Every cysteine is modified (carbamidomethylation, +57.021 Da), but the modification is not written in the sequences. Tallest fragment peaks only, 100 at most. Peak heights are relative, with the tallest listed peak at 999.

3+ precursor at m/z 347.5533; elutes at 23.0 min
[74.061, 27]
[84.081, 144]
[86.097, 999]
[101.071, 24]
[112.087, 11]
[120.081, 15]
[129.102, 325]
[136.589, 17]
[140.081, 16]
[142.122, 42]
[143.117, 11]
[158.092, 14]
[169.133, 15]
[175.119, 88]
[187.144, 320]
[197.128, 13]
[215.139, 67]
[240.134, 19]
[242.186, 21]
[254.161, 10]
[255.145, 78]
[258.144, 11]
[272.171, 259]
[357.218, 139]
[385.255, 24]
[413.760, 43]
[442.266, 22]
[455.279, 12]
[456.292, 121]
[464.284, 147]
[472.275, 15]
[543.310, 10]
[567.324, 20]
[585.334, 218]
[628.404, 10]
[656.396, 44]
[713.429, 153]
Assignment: ITIKEAIPR - 99%
Modifications: none; Intensity explained: 87%; Backbone bonds with an ion: 8 of 8; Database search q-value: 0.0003
Assignments: imm(T) (74.061); imm(K-17) (84.081); imm(L/I) (86.097); imm(R-17) (112.087); y2(2+) (136.589); y1-17 (158.092); y1 (175.119); a2 (187.144); b2-18 (197.128); b2 (215.139); internal KE-18 (240.134); internal IK (242.186); y2-18 (254.161); y2-17 (255.145); internal KE (258.144); y2 (272.171); y6(2+) (357.218); y3 (385.255); y7(2+) (413.760); internal IKEA (442.266); y8-18(2+) (455.279); y4 (456.292); y8(2+) (464.284); internal TIKE (472.275); y5-18 (567.324); y5 (585.334); a6 (628.404); b6 (656.396); y6 (713.429)

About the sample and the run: Sample details: method: data-dependent acquisition. Protease: trypsin. Fragmentation = HCD.